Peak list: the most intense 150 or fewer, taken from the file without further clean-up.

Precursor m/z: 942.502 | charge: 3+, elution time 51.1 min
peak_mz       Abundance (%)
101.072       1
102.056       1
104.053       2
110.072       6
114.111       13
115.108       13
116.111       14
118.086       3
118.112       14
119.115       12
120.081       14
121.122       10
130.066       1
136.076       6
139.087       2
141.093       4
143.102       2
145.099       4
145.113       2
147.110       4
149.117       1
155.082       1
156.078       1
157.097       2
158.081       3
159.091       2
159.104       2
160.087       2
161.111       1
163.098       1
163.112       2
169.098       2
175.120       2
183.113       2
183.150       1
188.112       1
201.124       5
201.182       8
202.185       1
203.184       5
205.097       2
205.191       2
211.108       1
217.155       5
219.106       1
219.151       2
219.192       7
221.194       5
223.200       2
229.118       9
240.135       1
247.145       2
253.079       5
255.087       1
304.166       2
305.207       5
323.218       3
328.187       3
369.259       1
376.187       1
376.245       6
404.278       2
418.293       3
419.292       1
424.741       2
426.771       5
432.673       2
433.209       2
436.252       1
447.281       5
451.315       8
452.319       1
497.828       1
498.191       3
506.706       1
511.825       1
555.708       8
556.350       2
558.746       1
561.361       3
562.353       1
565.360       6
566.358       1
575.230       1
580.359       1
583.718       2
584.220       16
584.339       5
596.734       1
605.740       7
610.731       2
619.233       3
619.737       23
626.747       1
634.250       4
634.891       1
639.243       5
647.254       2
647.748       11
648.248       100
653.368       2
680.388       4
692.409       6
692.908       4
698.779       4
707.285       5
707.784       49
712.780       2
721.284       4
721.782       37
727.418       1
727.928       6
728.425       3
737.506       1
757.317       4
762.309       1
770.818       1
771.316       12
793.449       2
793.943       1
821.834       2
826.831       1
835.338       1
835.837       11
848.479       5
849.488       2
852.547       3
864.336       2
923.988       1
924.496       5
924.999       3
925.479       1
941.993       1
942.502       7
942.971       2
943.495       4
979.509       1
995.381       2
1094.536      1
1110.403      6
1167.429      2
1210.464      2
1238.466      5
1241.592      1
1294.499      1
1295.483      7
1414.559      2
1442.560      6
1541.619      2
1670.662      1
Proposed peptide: (+304.21)-K(+304.21)N(+0.98)GLVFDAMFDMPANNK(+304.21)
Confidence in the match: low, 55%
Precursor neutral mass: 2824.484 Da
Marked peaks:
tag reporter 118.112
tag reporter 116.111
tag reporter 114.111
tag reporter 115.108
tag reporter 119.115
tag reporter 121.122
y1 451.315
b7^2+ 692.409
y2 565.360
b8^2+ 727.928
b2^2+ 426.771
b11^2+ 924.496
b7^2+ M+1 692.908
b8^2+ M+1 728.425
b2 852.547
b5^2+ 561.361
b11^2+ M+1 924.999
b9^2+ 793.449
immonium M 104.053
y2 M+1 566.358
b1 737.506
y1 M+1 452.319
b1^2+ 369.259
b4^2+ 511.825
b9^2+ M+1 793.943
b6^2+ 634.891

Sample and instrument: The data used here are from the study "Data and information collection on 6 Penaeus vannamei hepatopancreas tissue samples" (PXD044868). The sample material stems from Penaeus vannamei. Sample conditions: material: hepatopancreas; treatment: white spot syndrome virus infection; time: 12 h post infection. Protease for the digest: trypsin. Acquisition was done on Q Exactive HF.